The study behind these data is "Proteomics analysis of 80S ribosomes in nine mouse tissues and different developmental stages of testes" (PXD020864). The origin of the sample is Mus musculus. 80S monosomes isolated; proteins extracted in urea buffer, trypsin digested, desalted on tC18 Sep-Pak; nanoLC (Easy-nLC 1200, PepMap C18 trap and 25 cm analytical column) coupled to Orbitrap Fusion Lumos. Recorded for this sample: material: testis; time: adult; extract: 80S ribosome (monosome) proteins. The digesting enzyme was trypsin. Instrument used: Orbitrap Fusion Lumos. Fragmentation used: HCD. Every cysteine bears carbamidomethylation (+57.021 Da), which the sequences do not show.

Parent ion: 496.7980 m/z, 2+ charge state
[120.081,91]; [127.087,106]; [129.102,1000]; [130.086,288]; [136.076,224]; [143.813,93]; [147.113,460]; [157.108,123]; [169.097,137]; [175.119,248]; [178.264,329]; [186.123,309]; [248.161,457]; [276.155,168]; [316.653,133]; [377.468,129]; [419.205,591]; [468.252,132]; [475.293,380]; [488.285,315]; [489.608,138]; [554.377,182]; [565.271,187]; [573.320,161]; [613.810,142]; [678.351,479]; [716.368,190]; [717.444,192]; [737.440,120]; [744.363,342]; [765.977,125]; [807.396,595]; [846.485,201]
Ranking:
1. RK(+43.01)LIYEK [more likely than not, 80%]
2. (+43.01)-RKLIYEK [less likely, 10%]
What each peak is under the best match: {"129.102": "y1-H2O", "147.113": "y1", "488.285": "p-NH3(2+)", "130.086": "y1-NH3", "136.076": "immonium Y", "846.485": "b6", "717.444": "b5", "554.377": "b4", "276.155": "y2"}